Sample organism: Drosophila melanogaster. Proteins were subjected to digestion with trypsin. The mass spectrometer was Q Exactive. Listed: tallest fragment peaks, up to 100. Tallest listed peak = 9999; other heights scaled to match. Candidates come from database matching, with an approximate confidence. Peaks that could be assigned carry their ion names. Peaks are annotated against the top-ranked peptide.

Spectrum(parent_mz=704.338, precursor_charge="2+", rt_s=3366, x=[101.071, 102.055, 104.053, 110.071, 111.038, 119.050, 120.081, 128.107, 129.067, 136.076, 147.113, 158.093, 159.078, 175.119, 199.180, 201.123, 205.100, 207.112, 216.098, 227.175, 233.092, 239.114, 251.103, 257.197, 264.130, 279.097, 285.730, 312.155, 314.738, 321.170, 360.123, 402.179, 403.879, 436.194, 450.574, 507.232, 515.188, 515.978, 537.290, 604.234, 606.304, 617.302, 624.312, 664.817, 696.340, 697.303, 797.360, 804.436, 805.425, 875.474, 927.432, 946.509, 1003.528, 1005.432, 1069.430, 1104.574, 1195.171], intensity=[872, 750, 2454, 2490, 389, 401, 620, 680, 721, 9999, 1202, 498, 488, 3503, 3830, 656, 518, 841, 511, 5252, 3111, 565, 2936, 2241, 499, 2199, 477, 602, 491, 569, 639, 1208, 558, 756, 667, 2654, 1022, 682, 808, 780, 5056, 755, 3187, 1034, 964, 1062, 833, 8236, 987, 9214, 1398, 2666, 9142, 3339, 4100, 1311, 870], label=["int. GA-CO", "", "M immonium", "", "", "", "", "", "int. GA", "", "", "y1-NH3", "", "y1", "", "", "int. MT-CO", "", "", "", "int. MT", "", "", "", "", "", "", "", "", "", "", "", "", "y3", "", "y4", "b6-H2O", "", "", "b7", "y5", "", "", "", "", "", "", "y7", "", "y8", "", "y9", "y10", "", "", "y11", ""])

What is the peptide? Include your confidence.
GDMTGAAVVVATC[+57.0215]R - 99%